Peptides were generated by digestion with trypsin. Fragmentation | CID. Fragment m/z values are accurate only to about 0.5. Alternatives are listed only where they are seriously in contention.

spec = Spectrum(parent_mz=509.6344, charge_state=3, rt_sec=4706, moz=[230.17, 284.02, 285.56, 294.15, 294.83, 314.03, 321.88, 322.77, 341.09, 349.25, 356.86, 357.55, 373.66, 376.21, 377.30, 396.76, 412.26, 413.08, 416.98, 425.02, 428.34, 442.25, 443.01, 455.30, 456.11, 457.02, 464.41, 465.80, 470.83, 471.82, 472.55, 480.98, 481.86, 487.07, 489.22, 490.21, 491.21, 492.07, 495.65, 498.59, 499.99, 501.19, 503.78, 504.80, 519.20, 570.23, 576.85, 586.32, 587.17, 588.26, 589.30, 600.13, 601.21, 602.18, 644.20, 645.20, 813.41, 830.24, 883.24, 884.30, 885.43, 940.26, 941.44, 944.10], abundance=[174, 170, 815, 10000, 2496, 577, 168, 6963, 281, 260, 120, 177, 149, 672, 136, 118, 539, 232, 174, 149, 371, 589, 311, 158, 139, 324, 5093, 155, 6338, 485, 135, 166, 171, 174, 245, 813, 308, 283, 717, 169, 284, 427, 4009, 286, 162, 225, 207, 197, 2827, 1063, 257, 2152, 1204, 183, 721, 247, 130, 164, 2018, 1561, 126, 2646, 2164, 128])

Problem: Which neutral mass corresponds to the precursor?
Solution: Applying (m/z − 1.00728) × 3 yields 1525.881 Da.

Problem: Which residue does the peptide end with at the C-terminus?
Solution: Lysine, written K.

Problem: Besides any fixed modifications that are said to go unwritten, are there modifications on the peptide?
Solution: Yes. Modification entry: a TMT 6/10/11-plex tag on the N-terminus and a TMT 6/10/11-plex tag on K9.

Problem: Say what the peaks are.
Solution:
- 376.21: y1
- 490.21: y2
- 587.17: y3
- 294.15: y3(2+)
- 644.20: y4
- 322.77: y4(2+)
- 464.41: y6(2+)
- 600.13: b3
- 349.25: b4(2+)
- 883.24: b5
- 442.25: b5(2+)
- 940.26: b6
- 470.83: b6(2+)
- 570.23: y3-NH3
- 501.19: a2
- 503.78: parent-H2O(3+)
- 377.30: y1 isotope
- 491.21: y2 isotope
- 588.26: y3 isotope
- 645.20: y4 isotope

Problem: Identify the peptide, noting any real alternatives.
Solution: [TMT6plex]-WLAPWGPNK[TMT6plex] [high, 99%]

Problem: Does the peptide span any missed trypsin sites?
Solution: It has none.

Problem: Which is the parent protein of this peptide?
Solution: Protein wntless homolog (Wls, Q6DID7), residues 62 to 70.

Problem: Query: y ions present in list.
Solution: y1, y2, y3, y4 and y6.